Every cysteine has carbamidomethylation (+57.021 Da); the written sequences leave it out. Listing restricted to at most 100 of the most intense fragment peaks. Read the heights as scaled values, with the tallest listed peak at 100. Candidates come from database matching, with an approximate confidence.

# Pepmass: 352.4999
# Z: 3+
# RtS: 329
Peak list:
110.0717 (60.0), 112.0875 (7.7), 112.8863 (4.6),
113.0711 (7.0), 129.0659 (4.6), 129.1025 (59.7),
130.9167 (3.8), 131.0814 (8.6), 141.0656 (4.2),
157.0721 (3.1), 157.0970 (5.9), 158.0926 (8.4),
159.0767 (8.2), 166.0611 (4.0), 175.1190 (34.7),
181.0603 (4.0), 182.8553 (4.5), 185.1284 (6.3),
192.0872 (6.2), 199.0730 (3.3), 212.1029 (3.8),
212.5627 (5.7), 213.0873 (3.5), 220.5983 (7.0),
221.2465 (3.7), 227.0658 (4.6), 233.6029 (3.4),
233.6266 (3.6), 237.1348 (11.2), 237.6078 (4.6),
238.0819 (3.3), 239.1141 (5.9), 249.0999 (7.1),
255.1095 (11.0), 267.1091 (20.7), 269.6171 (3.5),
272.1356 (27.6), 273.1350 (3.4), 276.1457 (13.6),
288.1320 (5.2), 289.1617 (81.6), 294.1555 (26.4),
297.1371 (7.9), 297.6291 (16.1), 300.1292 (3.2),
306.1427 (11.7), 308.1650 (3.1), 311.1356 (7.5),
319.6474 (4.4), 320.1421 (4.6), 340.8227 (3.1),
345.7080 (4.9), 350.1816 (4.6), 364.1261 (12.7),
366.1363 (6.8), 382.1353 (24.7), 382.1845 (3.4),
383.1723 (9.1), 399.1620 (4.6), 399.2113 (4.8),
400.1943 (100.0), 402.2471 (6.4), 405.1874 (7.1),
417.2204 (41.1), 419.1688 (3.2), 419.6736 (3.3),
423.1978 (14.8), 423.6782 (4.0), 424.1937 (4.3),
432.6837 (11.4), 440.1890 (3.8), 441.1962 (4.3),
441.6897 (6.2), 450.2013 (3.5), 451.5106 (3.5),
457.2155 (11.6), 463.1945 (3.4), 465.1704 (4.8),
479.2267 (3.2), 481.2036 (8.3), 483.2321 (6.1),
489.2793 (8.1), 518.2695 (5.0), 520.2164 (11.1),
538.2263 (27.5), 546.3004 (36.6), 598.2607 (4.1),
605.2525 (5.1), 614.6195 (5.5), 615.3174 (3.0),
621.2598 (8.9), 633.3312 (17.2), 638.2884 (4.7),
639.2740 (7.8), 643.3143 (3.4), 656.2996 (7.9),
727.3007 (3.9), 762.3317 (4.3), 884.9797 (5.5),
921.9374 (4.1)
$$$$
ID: GVHEDTQNR
Posterior probability: 0.99
Modifications: none | Formula: C41H66N16O17 | Theoretical neutral mass: 1054.4792 Da | Backbone bonds with an ion: 7 of 8 | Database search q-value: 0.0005 | Neutral mass: 1054.478 Da | Specificity: one end was not made by the enzyme
Marked peaks: 110.0717 H immonium, 112.0875 R-NH3 immonium, 129.1025 a(2), 157.0970 b(2), 158.0926 y(1)-NH3, 175.1190 y(1), 212.1029 b(4) 2+, 237.1348 int. VH, 239.1141 int. HE-CO, 249.0999 int. HE-H2O, 267.1091 int. HE, 269.6171 b(5) 2+, 272.1356 y(2)-NH3, 276.1457 b(3)-H2O, 289.1617 y(2), 294.1555 b(3), 311.1356 b(6)-H2O 2+, 320.1421 b(6) 2+, 364.1261 int. HED-H2O, 382.1353 int. HED, 399.2113 y(3)-H2O, 400.1943 y(3)-NH3, 405.1874 b(4)-H2O, 417.2204 y(3), 423.1978 b(4), 441.1962 b(8) 2+, 441.6897 y(7)-NH3 2+, 450.2013 y(7) 2+, 481.2036 int. VHED, 518.2695 y(4), 520.2164 b(5)-H2O, 538.2263 b(5), 621.2598 b(6)-H2O, 639.2740 b(6), 762.3317 y(6)

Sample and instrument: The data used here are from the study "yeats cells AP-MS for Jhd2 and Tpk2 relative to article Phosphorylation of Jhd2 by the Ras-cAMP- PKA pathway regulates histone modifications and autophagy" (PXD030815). The sample was obtained from Saccharomyces cerevisiae. The sample: material: affinity-purified protein complexes from cell lysate; medium: YPD rich medium; time: grown to OD600 1.0; extract: anti-FLAG or IgG bead affinity purification, on-bead trypsin digest. The digesting enzyme was trypsin. How were the spectra acquired? On Q Exactive HF, using HCD.